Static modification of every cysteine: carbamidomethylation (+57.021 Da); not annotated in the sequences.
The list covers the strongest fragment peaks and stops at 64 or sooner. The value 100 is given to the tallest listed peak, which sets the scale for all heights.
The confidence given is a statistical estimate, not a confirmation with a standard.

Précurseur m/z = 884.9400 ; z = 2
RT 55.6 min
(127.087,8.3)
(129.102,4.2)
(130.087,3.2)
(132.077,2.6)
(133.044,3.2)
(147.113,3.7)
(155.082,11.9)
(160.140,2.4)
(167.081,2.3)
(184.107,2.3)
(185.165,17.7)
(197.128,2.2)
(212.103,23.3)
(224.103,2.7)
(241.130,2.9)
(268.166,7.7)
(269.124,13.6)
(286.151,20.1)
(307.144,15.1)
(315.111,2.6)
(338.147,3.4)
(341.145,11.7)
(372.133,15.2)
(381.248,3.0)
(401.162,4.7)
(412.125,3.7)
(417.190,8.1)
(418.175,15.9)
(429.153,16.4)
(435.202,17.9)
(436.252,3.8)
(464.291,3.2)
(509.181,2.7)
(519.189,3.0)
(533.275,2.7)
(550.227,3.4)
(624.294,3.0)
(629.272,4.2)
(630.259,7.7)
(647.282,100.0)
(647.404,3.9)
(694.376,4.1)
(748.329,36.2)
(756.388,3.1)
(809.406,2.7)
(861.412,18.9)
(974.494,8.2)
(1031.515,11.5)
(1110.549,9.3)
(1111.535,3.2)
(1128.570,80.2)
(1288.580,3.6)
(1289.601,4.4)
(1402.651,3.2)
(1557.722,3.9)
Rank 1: LVGPNCPGLLTPDQCK, 0.50; else LVGPNCPGILTPDQCK, 0.50
Leucine and isoleucine cannot be told apart here.
Observed mass: 1767.865 Da
Fragment assignments for the leading candidate:
147.113 y1
307.144 y2
435.202 y3
550.227 y4
647.282 y5
748.329 y6
861.412 y7
974.494 y8
1031.515 y9
1128.570 y10
1402.651 y12
129.102 y1-H2O
130.087 y1-NH3
417.190 y3-H2O
418.175 y3-NH3
629.272 y5-H2O
630.259 y5-NH3
1110.549 y10-H2O
1111.535 y10-NH3
185.165 a2
127.087 internal GP-CO
155.082 internal GP
184.107 internal PN-CO
212.103 internal PN
268.166 internal PGL
269.124 internal GPN
315.111 internal CPG
341.145 internal PDQ
372.133 internal PNC
381.248 internal PGLL
429.153 internal GPNC
133.044 Imm-C(cam)

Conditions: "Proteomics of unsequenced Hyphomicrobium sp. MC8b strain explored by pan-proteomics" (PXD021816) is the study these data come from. The origin of the sample is Hyphomicrobium sp. MC8b. The sample: strain: MC8b; material: cells; medium: mineral minimal medium; time: exponential phase; genome: PRJEB40967. Enzyme used for proteolysis: trypsin. MS instrument: Q Exactive HF.